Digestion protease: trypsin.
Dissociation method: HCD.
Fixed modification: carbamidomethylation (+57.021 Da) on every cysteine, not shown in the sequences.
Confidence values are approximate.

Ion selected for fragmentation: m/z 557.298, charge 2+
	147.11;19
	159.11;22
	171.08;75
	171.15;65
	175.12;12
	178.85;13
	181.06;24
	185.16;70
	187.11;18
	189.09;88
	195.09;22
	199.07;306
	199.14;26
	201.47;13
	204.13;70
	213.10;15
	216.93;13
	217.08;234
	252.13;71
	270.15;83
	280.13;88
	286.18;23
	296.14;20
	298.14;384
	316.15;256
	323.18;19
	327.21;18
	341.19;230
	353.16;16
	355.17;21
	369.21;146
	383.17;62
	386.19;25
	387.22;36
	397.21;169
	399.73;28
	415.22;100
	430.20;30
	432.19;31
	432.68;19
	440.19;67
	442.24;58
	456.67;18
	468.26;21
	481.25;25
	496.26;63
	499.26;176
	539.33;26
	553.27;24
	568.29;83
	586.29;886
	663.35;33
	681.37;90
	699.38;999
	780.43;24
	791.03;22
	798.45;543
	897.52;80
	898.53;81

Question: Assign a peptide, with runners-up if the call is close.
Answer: ESVVISGTHGK (confidence 99%)

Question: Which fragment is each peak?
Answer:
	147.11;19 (y1+)
	159.11;22 (?)
	171.08;75 (?)
	171.15;65 (internal VV-CO)
	175.12;12 (?)
	178.85;13 (?)
	181.06;24 (?)
	185.16;70 (?)
	187.11;18 (y2-NH3+)
	189.09;88 (a2+)
	195.09;22 (internal HG)
	199.07;306 (b2-H2O+)
	199.14;26 (internal VV)
	201.47;13 (?)
	204.13;70 (y2+)
	213.10;15 (?)
	216.93;13 (?)
	217.08;234 (b2+)
	252.13;71 (?)
	270.15;83 (?)
	280.13;88 (?)
	286.18;23 (internal SVV)
	296.14;20 (internal GTH)
	298.14;384 (b3-H2O+)
	316.15;256 (b3+)
	323.18;19 (y3-H2O+)
	327.21;18 (?)
	341.19;230 (y3+)
	353.16;16 (internal GTHG)
	355.17;21 (?)
	369.21;146 (?)
	383.17;62 (internal SGTH)
	386.19;25 (?)
	387.22;36 (a4+)
	397.21;169 (b4-H2O+)
	399.73;28 (y8++)
	415.22;100 (b4+)
	430.20;30 (?)
	432.19;31 (?)
	432.68;19 (?)
	440.19;67 (?)
	442.24;58 (y4+)
	456.67;18 (?)
	468.26;21 (?)
	481.25;25 (y5-H2O+)
	496.26;63 (?)
	499.26;176 (y5+)
	539.33;26 (?)
	553.27;24 (?)
	568.29;83 (y6-H2O+)
	586.29;886 (y6+)
	663.35;33 (?)
	681.37;90 (y7-H2O+)
	699.38;999 (y7+)
	780.43;24 (y8-H2O+)
	791.03;22 (?)
	798.45;543 (y8+)
	897.52;80 (y9+)
	898.53;81 (y9+ iso1)

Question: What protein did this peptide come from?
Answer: UDP-N-acetylmuramate:L-alanyl-gamma-D-glutamyl-meso-diaminopimelate ligase (B9G79_09325, A0A1Z3N8F0, Bdellovibrio bacteriovorus), residues 110 to 120; number of other genes with the same peptide: 3.

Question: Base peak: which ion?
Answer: It is y7+ at m/z 699.38: the last 7 residues (ISGTHGK), charge 1+.

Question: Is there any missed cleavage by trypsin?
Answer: No missed cleavages.

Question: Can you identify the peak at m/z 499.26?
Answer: Peak m/z 499.26 -> y5+: the last 5 residues (GTHGK), charge 1+.